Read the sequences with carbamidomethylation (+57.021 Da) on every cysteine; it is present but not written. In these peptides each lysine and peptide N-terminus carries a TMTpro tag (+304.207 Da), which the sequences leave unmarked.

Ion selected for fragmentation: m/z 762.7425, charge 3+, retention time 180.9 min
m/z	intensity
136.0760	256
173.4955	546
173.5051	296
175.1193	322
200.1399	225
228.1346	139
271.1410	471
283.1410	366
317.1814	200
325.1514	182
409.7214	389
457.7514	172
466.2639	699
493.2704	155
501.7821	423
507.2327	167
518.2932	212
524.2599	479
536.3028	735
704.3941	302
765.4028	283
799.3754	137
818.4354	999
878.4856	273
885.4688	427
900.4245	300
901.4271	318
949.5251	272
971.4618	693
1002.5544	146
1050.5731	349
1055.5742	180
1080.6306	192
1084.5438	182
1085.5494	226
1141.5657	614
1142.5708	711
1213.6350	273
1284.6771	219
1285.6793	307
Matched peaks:
immonium Y 136.0760
y1 175.1193
internal NL-CO 200.1399
internal NL 228.1346
internal PAN 283.1410
y8-H2O++ 466.2639
y4-NH3 507.2327
b3-H2O 518.2932
y4 524.2599
b3 536.3028
b5 704.3941
y6 765.4028
b6 818.4354
y7 878.4856
y8 949.5251
b8 1002.5544
y9 1050.5731
b9-H2O 1055.5742
y10 1213.6350
y11 1284.6771
y11 M+1 1285.6793
Best candidate: SGSPANLAAYTALLQPHDR
Posterior probability: 0.99
Mods: only the fixed ones
Calculated monoisotopic mass: 2285.2089 Da
Matched intensity: 52%
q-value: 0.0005
Precursor neutral mass: 2285.206 Da
Cleavage: one end was not made by the enzyme

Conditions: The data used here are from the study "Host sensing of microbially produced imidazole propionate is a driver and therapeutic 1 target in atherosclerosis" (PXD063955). The sample material stems from Mus musculus. Peptides were generated by digestion with trypsin. The spectra come from Orbitrap Fusion, and fragmentation was by HCD.